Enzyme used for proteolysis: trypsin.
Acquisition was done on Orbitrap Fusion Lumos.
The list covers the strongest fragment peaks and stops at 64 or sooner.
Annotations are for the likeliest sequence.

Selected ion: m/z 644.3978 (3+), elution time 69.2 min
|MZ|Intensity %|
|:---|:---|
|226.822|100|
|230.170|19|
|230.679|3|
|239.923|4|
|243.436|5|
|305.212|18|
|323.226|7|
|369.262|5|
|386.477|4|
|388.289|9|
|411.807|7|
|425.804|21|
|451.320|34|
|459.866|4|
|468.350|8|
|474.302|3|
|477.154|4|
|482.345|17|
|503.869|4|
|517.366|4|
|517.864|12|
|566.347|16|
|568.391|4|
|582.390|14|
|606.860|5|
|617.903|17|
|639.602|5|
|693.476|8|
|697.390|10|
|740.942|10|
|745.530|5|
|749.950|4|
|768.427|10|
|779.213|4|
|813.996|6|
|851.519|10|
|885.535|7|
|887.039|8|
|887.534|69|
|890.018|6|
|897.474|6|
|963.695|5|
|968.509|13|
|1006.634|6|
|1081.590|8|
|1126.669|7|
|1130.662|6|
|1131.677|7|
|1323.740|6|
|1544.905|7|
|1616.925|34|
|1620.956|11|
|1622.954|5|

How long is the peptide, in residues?
9 amino acid residues.

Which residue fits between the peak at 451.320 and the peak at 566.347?
Difference 115.027, in line with aspartate (D) (residue mass 115.027).

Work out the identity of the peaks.
y1 = 451.320 | y2 = 566.347 | y3 = 697.390 | y4 = 768.427 | y5 = 897.474 | y6 = 968.509 | y7 = 1081.590 | b1^2+ = 369.262 | b2^2+ = 425.804 | b3 = 963.695 | b3^2+ = 482.345 | b4^2+ = 517.864 | b5^2+ = 582.390 | b6^2+ = 617.903 | b8^2+ = 740.942 | cleaved tag = 305.212

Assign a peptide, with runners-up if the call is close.
(tmtpro)-K(tmtpro)LIAEAMDK(tmtpro)
Probability correct: 0.99

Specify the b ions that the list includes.
b1, b2, b3, b4, b5, b6 and b8.

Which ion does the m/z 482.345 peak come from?
m/z 482.345 represents b3^2+, namely the first 3 residues (KLI), charge 2+.

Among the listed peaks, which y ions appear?
y1, y2, y3, y4, y5, y6 and y7.

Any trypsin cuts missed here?
Cleavage did not occur after K1; the total is 1.